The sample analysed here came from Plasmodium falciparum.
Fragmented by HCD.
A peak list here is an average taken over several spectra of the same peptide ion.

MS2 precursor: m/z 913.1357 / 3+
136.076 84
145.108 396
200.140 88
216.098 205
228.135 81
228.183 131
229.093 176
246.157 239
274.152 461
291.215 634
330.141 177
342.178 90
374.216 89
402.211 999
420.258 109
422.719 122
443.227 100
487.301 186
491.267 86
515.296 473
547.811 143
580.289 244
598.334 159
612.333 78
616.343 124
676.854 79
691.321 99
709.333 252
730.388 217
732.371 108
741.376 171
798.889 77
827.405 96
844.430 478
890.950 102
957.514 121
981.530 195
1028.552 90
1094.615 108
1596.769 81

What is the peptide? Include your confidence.
(+144.10)-EQITNNIAIDEEELK(+144.10)EC(+57.02)EK(+144.10) 99%

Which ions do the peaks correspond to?
145.108 tag ion, 200.140 int NI-CO, 216.098 int TN, 228.135 int NI, 229.093 int NN, 246.157 a_1, 274.152 b_1, 291.215 y_1, 330.141 int TNN, 342.178 int NNI, 374.216 a_2, 402.211 b_2, 420.258 y_2, 443.227 int ITNN, 487.301 a_3, 491.267 y_5++, 515.296 b_3, 547.811 y_6++, 580.289 y_3, 598.334 b_4-H2O, 612.333 y_7++, 616.343 b_4, 676.854 y_8++, 691.321 y_4-H2O, 709.333 y_4, 730.388 b_5, 732.371 y_9-H2O++, 741.376 y_9++, 798.889 y_10++, 827.405 b_6-NH3, 844.430 b_6, 890.950 y_12++, 957.514 b_7, 981.530 y_5, 1028.552 b_8, 1094.615 y_6, 1596.769 y_10